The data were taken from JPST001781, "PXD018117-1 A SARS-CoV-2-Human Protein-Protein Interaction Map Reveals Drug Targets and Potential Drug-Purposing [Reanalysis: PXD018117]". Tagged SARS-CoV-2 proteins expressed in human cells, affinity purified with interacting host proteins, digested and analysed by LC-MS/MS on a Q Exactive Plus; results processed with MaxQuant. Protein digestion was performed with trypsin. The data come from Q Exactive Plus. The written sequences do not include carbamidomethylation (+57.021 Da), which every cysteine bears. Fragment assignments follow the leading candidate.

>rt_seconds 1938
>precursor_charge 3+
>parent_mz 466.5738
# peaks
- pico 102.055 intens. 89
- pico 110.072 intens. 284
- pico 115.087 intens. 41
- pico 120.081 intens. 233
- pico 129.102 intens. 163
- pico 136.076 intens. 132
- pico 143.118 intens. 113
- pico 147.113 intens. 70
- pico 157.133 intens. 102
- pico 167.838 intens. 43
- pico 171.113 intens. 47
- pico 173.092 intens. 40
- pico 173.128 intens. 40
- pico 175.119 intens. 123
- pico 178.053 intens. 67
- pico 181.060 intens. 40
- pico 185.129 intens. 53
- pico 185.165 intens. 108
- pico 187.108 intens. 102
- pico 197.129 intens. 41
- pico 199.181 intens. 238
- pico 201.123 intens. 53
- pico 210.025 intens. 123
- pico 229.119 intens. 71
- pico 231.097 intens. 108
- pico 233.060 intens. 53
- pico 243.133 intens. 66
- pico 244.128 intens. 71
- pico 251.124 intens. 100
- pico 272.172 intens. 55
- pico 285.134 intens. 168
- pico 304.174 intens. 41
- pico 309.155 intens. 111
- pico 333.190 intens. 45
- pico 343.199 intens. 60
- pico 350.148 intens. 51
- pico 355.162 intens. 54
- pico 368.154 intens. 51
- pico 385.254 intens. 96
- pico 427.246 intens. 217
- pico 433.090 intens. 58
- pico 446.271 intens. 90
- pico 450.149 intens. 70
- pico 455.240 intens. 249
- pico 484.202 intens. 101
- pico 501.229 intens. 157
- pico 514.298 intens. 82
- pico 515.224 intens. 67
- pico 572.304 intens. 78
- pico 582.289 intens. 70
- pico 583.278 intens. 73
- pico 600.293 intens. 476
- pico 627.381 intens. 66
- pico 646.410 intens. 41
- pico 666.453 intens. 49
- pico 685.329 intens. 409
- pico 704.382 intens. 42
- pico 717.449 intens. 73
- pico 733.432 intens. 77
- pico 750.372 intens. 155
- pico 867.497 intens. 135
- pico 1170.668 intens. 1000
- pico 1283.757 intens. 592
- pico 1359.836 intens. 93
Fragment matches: Imm-E = 102.055 | Imm-H = 110.072 | Imm-F = 120.081 | y2+ = 231.097 | b2+ = 244.128 | y3-H2O+ = 350.148 | b3-H2O+ = 355.162 | y3+ = 368.154 | GIFH internal = 455.240 | b4-NH3+ = 484.202 | b4+ = 501.229 | y4+ = 515.224 | a5+ = 572.304 | b5-H2O+ = 582.289 | b5+ = 600.293 | y6+ = 685.329
Candidates:
  KDEQVIGIFHPD	confident
PTMs: none
Calculated monoisotopic mass: 1396.6987 Da
Backbone bonds with an ion: 7 of 11
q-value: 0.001
Order not fixed by the main ion series: K1-D2, E3-Q4, G7-I8, P11-D12